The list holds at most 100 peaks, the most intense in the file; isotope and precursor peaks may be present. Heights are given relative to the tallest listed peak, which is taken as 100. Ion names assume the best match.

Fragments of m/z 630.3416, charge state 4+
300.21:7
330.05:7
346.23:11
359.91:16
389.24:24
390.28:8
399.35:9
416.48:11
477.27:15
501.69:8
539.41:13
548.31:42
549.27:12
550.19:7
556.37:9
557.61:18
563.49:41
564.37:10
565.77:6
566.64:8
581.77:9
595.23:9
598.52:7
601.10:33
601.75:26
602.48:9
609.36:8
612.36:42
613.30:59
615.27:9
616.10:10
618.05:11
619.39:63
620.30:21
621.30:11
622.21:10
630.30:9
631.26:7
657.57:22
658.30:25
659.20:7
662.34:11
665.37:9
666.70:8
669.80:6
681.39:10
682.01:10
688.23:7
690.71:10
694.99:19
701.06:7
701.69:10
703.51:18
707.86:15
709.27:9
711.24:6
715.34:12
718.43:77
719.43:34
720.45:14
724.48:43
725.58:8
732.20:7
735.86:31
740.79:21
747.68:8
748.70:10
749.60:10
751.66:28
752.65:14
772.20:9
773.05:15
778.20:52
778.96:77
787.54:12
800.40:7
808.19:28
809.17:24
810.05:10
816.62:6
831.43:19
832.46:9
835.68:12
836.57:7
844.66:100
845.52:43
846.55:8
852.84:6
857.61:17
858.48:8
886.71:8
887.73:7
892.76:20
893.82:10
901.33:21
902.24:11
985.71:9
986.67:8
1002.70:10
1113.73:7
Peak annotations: 346.23 y4, 477.27 y5, 548.31 y6, 619.39 y7, 718.43 y8, 359.91 y8++, 831.43 y9, 703.51 y14++, 852.84 y17++, 778.20 y23+++, 300.21 b3, 399.35 b4, 615.27 b6, 985.71 b10, 1113.73 b11, 557.61 b11++, 844.66 b16++, 901.33 b17++, 549.27 y6 13C, 620.30 y7 13C, 719.43 y8 13C, 832.46 y9 13C
Best candidate: SVLVSESLGLKPYENAIVAAMAAGK
Reliability: almost certain
Theoretical neutral mass: 2517.3513 Da
Matched intensity: 33%
From protein: Uncharacterized protein (CHLRE_14g630847v5, A8IUU3)
Protein's organism: Chlamydomonas reinhardtii
Observed mass: 2517.337 Da
Order not shown by the fragments: S1-V2, S5-E6, S7-L8, G9-L10, P12-A16, A22-K25

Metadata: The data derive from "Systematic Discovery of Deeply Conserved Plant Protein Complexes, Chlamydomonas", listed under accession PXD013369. Source species: Chlamydomonas reinhardtii. Experimental condition: run type: fraction series; strain: UTEX 2337 (cell wall-less); material: whole cells; extract: nuclear extract (CelLytic PN kit); method: size exclusion fractionation (BioSep-SEC-s4000), Orbitrap Fusion; fraction: 34. Proteolytic enzyme: trypsin. Fragment masses are of low resolution, good to about 0.5 m/z.